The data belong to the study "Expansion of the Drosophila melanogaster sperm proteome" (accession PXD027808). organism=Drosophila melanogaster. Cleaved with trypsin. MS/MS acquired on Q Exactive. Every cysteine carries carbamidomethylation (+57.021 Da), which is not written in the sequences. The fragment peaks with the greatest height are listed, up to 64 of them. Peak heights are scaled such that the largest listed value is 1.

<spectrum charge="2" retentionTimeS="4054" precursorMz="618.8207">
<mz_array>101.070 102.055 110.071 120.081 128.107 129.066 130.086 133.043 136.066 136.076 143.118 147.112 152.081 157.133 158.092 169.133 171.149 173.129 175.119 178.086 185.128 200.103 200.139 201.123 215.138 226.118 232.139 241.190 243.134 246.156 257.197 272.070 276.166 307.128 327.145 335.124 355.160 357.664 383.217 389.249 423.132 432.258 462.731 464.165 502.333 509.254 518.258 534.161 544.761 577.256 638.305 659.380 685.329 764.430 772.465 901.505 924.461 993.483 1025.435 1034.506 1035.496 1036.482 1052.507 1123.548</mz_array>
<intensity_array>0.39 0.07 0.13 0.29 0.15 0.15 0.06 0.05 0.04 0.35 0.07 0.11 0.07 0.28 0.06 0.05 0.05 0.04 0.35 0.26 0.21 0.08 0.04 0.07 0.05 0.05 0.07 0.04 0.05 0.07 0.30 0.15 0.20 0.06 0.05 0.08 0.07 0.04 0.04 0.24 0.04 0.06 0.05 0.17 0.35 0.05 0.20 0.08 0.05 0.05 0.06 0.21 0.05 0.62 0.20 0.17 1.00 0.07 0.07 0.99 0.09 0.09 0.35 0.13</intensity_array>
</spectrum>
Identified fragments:
immonium Q 101.070
immonium F 120.081
immonium C(cam) 133.043
a2 157.133
y1-17 158.092
y1 175.119
b2 185.128
int. AQ 200.103
int. LT 215.138
y2 276.166
y3 389.249
int. CFD 423.132
y7^2 462.731
y4 502.333
y6 764.430
y7 924.461
y8-18 1034.506
y8-17 1035.496
y8 1052.507
y9 1123.548
Peptide candidates:
#1 LAQCFDLLTR | high
PTMs: only the fixed ones
Elemental formula: C54H89N15O16S
Calculated mass: 1235.6332 Da
Precursor error: -5.2 ppm
Intensity explained: 57%
Cleavages seen: 8 of 9
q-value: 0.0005
Source protein: AT07608p (Dmel\CG13539, Q9W1T5)
Residues: 194-203
Protein's organism: Drosophila melanogaster
Neutral mass: 1235.627 Da
Order taken from the database: F5-D6